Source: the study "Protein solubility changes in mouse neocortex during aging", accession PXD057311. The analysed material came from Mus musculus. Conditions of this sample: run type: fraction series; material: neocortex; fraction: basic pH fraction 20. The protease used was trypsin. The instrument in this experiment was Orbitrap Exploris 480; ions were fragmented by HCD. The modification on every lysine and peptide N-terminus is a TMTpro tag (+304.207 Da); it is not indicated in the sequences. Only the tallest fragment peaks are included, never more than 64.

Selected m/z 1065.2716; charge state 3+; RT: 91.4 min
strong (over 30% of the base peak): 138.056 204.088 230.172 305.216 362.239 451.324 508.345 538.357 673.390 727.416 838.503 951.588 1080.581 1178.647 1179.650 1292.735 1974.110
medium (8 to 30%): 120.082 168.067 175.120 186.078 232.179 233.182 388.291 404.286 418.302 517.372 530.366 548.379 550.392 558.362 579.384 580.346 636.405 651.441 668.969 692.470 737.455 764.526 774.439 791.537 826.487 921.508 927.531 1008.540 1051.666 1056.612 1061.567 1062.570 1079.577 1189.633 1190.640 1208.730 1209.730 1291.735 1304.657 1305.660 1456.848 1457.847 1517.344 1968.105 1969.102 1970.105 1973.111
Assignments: y1 (451.324) | tag ion (305.216) | b1 (362.239) | b4 (727.416) | imm. F (120.082) | y2 (579.384) | b5 (826.487) | y3 (692.470) | b3 (580.346) | y4 (791.537) | b9+i (1305.660) | b8+i (1190.640) | b9 (1304.657) | b8 (1189.633) | y6^2 (668.969) | b6 (927.531)
What it could be:
  GFAFVTFDDHDSVDKIVIQK	99%
Calculated monoisotopic mass: 3192.7641 Da
Precursor error: +9.0 ppm
Matched intensity: 27%
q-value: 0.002
Measured neutral mass: 3192.793 Da
Order not shown by the fragments: F2-A3, F7-D8, H10-D14, K15-I16